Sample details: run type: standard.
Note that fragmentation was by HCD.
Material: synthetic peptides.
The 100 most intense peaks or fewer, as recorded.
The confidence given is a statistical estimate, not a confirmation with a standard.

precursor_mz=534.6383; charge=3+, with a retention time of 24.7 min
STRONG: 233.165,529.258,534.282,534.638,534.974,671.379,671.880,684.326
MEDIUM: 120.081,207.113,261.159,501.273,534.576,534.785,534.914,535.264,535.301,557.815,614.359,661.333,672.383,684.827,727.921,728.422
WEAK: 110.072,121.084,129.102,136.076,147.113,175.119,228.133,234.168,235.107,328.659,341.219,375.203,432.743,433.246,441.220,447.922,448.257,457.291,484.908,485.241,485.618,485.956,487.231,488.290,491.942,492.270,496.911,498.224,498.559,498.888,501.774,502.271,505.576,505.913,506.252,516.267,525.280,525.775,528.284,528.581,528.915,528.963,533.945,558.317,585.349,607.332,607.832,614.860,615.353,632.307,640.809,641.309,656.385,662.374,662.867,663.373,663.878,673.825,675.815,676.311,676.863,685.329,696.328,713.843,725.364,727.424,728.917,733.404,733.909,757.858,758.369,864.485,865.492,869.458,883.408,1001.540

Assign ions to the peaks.
147.113 = y1; 457.291 = y4; 585.349 = y5; 656.385 = y6; 727.424 = y7; 864.485 = y8; 432.743 = y8++; 1001.540 = y9; 501.273 = y9++; 557.815 = y10++; 614.359 = y11++; 671.379 = y12++; 447.922 = y12+++; 727.921 = y13++; 485.618 = y13+++; 261.159 = b2; 375.203 = b3; 488.290 = b4; 129.102 = y1-H2O; 662.867 = y12-NH3++; 233.165 = a2; 528.963 = precursor-NH3+++; 534.638 = precursor+++; 228.133 = int LN; 341.219 = int LNL; 110.072 = imm H; 120.081 = imm F; 121.084 = imm F 13C; 234.168 = a2 13C; 433.246 = y8++ 13C; 448.257 = y12+++ 13C; 485.956 = y13+++ 13C; 501.774 = y9++ 13C; 502.271 = y9++ 13C2; 534.974 = precursor+++ 13C; 558.317 = y10++ 13C; 614.860 = y11++ 13C; 663.373 = y12-NH3++ 13C; 663.878 = y12-NH3++ 13C2; 671.880 = y12++ 13C; 672.383 = y12++ 13C2; 728.422 = y13++ 13C; 865.492 = y8 13C

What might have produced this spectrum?
FLNLIHHAAQGPRK, confident